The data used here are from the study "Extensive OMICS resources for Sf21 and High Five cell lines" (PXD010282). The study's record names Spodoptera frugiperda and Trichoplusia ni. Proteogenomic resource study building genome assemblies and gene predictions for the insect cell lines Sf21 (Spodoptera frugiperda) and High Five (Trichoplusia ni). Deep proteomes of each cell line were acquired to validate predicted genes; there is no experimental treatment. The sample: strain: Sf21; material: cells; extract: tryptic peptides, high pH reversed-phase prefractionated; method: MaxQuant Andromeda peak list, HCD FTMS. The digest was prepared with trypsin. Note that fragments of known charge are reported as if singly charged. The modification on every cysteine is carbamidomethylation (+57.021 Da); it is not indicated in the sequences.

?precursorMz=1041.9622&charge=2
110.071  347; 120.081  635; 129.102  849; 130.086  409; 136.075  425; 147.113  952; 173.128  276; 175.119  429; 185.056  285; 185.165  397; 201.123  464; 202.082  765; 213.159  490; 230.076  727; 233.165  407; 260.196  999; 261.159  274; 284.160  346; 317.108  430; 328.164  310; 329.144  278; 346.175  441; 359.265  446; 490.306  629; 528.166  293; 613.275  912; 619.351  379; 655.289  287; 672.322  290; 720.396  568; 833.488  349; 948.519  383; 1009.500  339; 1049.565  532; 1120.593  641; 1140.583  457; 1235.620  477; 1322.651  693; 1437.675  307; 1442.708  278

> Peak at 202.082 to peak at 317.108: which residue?
The difference is 115.026, which corresponds to aspartate (D), residue mass 115.027.

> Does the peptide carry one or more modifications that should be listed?
None.

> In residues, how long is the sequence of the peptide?
Number of residues: 19.

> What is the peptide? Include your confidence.
SNDNNTDSDATDLTEMVLK (confidence 99%)

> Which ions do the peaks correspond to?
y1	147.113
y2	260.196
y3	359.265
y4	490.306
y5	619.351
y6	720.396
y10	1120.593
y11	1235.620
y12	1322.651
y13	1437.675
b2	202.082
b3	317.108
y1-18	129.102
y1-17	130.086
b2-17	185.056
b5-17	528.166
int VL-28	185.165
int VL	213.159
int ND	230.076